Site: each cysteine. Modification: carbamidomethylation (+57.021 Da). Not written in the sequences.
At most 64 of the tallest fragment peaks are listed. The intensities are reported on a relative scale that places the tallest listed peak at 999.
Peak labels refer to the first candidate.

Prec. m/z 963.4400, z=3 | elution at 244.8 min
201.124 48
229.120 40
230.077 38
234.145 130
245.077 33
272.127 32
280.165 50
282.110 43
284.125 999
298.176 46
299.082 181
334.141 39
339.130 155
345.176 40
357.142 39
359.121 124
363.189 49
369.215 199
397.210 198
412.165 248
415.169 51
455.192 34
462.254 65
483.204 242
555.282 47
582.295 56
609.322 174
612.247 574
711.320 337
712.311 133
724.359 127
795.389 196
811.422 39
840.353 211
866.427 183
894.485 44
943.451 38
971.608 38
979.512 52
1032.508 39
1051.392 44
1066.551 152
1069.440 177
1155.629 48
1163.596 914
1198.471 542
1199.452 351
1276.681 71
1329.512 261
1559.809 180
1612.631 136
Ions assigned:
234.145  y2 +SK
363.189  y3 +E
462.254  y4 +V
609.322  y5 +F
724.359  y6 +D
795.389  y7 +A
866.427  y8 +A
979.512  y9 +L
1066.551  y10 +S
1163.596  y11 +P
582.295  y11 2+
1276.681  y12 +L
1559.809  y15 +PAD
1069.440  b9
1198.471  b10 +E
1329.512  b11 +M
1612.631  b14 +PAD
345.176  y3-H2O
201.124  int(SL)
229.120  int(EV)
245.077  int(EN(+0.98))
280.165  int(LPS-H2O)
284.125  int(PAD)
298.176  int(LPS)
334.141  int(ADF)
369.215  int(PSLA)
397.210  int(PADL)
415.169  int(MPAD)
555.282  int(PSLAAD)
Possible identities:
1) HCIAEVEN(+0.98)DEMPADLPSLAADFVESK (99%)
Calculated monoisotopic mass: 2887.2892 Da
Intensity explained: 63%
Protein match: Albumin (ALB, P02768)
Location: 312-337
Order not fixed by the main ion series: H1-D9, P12-D14, S25-K26

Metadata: The origin of the sample is Homo sapiens. The sample: material: colon mucosa biopsy (sigmoid); clinical group: healthy control; method: nanoLC C18, Q Exactive Plus, positive DDA, label-free. The method of fragmentation was HCD.